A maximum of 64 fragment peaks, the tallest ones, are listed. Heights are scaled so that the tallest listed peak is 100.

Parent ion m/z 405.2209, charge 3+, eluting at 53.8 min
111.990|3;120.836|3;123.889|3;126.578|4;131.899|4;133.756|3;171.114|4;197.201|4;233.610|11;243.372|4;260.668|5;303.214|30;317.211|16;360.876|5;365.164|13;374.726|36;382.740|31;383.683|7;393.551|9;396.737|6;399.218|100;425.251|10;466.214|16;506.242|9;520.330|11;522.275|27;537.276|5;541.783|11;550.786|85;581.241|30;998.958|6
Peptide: LGVHILDTCSR
ID confidence: 99%
Modifications: none; Elemental formula: C51H88N16O16S; Calculated monoisotopic mass: 1212.6285 Da; Protein: Metabotropic glutamate receptor 3 (GRM3, Q14832); Position in protein: 91-101; Taxon: Homo sapiens; Observed mass: 1212.641 Da; Stretches of unproven order: V3-I5, C9-R11
Ion assignments: 365.164 = y3; 466.214 = y4; 233.610 = y4^2; 581.241 = y5; 522.275 = y9^2; 550.786 = y10^2; 171.114 = b2; 520.330 = b5; 260.668 = b5^2; 317.211 = b6^2; 374.726 = b7^2; 425.251 = b8^2; 541.783 = y10-H2O^2; 399.218 = precursor-H2O^3

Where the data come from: Sample origin: Homo sapiens. The study determined cryo-EM structures of the metabotropic glutamate receptor mGlu3 bound to beta-arrestin 1 and used mass spectrometry to confirm the receptor phosphorylation sites introduced by GRK2. A single purified mGlu3-beta-arrestin1-scFv30 complex from co-transfected HEK293F cells was digested, phosphopeptide-enriched and analysed. The sample: strain: HEK293F; material: purified mGlu3-beta-arrestin1-scFv30 protein complex; genotype: co-expression of FLAG-mGlu3, beta-arrestin1-scFv30 and GRK2; medium: SMM293-TII expression medium; time: 48 h post-transfection; extract: Fe-NTA phosphopeptide enrichment of tryptic digest. Protease for the digest: trypsin. The spectra come from Orbitrap Fusion, and fragmentation was by CID.